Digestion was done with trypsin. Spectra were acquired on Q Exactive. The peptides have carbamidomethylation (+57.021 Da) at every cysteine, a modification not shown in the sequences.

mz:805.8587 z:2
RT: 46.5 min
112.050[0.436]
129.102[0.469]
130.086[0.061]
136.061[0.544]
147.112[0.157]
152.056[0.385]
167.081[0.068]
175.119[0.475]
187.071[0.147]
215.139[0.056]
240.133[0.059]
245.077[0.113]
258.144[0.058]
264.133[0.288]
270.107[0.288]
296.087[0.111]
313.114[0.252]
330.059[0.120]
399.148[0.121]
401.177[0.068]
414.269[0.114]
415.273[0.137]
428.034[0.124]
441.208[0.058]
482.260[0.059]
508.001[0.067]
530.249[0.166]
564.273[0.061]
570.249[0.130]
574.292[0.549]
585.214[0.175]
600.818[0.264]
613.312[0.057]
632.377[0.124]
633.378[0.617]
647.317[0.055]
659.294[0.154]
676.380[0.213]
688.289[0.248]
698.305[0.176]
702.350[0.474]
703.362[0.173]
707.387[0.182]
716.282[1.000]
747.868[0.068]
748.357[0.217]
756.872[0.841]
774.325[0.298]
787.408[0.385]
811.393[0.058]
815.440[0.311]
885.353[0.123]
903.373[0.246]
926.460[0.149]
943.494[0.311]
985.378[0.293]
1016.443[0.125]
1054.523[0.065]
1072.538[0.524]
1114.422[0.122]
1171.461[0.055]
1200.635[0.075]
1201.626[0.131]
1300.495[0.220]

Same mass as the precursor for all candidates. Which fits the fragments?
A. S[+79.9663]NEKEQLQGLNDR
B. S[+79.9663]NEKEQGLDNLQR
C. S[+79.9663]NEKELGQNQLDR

A.

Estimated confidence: 99%
Fragment assignments:
175.12  y1
313.11  b3-H3PO4
441.21  b4-H3PO4
570.25  b5-H3PO4
574.29  y5
600.82  y10++
698.31  b6-H3PO4
702.35  y6
756.87  precursor-H3PO4++
811.39  b7-H3PO4
815.44  y7
926.46  y8-NH3
943.49  y8
1054.52  y9-H2O
1072.54  y9
1200.64  y10